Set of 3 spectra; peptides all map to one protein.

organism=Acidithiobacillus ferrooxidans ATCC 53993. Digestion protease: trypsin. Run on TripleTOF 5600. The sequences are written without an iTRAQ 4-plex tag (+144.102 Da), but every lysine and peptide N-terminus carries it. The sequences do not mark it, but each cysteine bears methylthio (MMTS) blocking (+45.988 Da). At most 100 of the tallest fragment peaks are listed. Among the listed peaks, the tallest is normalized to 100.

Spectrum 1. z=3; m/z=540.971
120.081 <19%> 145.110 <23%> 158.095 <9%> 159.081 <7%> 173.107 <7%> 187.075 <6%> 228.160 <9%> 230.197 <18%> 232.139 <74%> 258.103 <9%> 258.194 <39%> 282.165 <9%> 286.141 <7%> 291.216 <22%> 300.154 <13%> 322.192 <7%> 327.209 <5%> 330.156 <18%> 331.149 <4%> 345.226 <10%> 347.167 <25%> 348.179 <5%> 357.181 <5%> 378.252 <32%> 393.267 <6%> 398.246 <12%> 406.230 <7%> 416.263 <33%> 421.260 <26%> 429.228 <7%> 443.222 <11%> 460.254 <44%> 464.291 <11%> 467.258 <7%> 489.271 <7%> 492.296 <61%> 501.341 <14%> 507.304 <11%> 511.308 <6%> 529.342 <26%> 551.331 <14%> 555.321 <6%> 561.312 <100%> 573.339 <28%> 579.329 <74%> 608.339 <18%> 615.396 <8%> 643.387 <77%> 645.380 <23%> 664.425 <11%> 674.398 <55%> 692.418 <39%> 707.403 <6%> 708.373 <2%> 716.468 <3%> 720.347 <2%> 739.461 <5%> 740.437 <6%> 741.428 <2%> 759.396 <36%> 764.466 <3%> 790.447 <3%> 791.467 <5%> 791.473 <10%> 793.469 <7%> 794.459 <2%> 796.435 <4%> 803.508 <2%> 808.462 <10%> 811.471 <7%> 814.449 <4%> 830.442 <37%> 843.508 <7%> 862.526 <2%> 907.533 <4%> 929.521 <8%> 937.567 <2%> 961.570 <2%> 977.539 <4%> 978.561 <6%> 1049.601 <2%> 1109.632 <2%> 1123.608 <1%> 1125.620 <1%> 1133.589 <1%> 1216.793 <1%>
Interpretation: LYASLVADAILDGR
Reliability: 0.99
Explained peaks: 145.110: whole tag, 158.095: y1-17, 230.197: a1, 232.139: y2, 258.194: b1, 286.141: int VAD, 347.167: y3, 357.181: int VADA, 393.267: a2, 421.260: b2, 443.222: y4-17, 460.254: y4, 464.291: a3, 492.296: b3, 551.331: a4, 555.321: y5-18, 561.312: b4-18, 573.339: y5, 579.329: b4, 674.398: b5-18, 692.418: b5, 759.396: y7, 791.473: b6, 830.442: y8, 862.526: b7, 929.521: y9, 977.539: b8

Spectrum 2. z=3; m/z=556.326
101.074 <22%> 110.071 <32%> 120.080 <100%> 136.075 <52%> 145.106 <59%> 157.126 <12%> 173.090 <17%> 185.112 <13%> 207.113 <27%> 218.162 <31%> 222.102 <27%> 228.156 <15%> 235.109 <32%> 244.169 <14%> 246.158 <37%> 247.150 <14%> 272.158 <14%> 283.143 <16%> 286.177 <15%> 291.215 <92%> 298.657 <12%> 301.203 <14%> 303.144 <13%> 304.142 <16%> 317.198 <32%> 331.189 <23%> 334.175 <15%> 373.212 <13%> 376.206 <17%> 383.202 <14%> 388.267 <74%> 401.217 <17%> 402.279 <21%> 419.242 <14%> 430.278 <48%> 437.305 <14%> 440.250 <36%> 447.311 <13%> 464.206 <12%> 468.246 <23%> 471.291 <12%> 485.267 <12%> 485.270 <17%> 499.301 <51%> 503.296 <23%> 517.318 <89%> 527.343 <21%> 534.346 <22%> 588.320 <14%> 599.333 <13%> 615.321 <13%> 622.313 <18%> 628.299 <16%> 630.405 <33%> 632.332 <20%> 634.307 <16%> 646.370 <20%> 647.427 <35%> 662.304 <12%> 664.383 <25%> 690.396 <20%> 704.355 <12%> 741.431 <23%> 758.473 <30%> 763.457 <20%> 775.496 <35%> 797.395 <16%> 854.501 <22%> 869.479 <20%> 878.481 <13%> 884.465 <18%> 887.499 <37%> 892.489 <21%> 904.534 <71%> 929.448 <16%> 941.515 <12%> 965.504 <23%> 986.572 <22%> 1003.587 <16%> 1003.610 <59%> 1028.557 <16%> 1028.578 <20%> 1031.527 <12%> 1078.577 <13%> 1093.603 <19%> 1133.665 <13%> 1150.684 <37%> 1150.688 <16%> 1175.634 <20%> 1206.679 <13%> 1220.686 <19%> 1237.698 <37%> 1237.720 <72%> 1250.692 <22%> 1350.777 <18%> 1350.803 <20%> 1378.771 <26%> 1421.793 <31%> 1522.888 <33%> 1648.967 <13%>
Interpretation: TALSFVEQISRK
Reliability: 0.99
Explained peaks: 120.080: imm. F, 207.113: int SF-28, 218.162: a1, 235.109: int SF, 246.158: b1, 291.215: y1, 317.198: b2, 334.175: int SFV, 402.279: a3, 430.278: b3, 447.311: y2, 499.301: b4-18, 517.318: b4, 534.346: y3, 630.405: y4-17, 646.370: b5-18, 647.427: y4, 664.383: b5, 758.473: y5-17, 763.457: b6, 775.496: y5, 887.499: y6-17, 892.489: b7, 904.534: y6, 986.572: y7-17, 1003.610: y7, 1133.665: y8-17, 1150.684: y8, 1220.686: b10, 1237.698: y9, 1350.777: y10

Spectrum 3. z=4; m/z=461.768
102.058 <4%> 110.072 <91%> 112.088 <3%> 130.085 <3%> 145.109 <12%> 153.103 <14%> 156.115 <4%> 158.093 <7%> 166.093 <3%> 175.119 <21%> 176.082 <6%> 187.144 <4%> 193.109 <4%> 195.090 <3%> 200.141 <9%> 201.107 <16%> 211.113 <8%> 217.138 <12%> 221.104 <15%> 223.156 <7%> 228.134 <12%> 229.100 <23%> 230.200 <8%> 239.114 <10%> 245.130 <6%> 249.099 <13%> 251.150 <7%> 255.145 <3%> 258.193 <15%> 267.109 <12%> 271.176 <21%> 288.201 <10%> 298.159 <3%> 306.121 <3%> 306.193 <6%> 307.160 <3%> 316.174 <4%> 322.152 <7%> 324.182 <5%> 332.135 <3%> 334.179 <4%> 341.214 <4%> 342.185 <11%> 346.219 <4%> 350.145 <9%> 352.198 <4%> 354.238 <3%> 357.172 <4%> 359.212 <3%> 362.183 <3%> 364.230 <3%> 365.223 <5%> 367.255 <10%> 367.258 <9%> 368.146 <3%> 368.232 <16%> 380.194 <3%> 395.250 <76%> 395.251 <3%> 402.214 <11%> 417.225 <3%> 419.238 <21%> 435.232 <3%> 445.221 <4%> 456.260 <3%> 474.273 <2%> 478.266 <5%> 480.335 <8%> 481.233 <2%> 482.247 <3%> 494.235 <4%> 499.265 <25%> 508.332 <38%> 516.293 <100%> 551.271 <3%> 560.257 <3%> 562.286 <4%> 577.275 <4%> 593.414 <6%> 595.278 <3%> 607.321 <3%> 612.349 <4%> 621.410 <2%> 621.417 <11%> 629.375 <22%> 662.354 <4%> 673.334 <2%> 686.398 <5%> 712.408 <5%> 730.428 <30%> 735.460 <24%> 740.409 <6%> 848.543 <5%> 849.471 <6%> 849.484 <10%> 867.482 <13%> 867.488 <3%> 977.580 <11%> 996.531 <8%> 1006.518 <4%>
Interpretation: IHIINLEHTLPMLR
Reliability: 0.99
Explained peaks: 110.072: imm. H, 145.109: whole tag, 158.093: y1-17, 175.119: y1, 221.104: int HT-18, 223.156: int HI-28, 228.134: int IN, 229.100: int PM, 230.200: a1, 239.114: int HT, 245.130: int ML, 249.099: int EH-18, 251.150: int HI, 258.193: b1, 267.109: int EH, 271.176: y2-17, 288.201: y2, 341.214: int IIN, 342.185: int LPM, 352.198: int HTL, 357.172: int NLE, 364.230: int HII, 367.258: a2, 368.232: b5^2, 395.251: b2, 402.214: y3-17, 419.238: y3, 480.335: a3, 494.235: int NLEH, 499.265: y4-17, 508.332: b3, 516.293: y4, 612.349: y5-17, 621.417: b4, 629.375: y5, 712.408: y6-18, 730.428: y6, 735.460: b5, 848.543: b6, 849.471: y7-18, 867.488: y7, 977.580: b7, 996.531: y8

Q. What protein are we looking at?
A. Small ribosomal subunit protein uS2 (rpsB, A0A2W1KH19).

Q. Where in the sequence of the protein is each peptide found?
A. IHIINLEHTLPMLR (39-52), TALSFVEQISRK (53-64), LYASLVADAILDGR (213-226).

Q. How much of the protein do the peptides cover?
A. Residues covered: 40; residues in the protein: 250; coverage: 16%.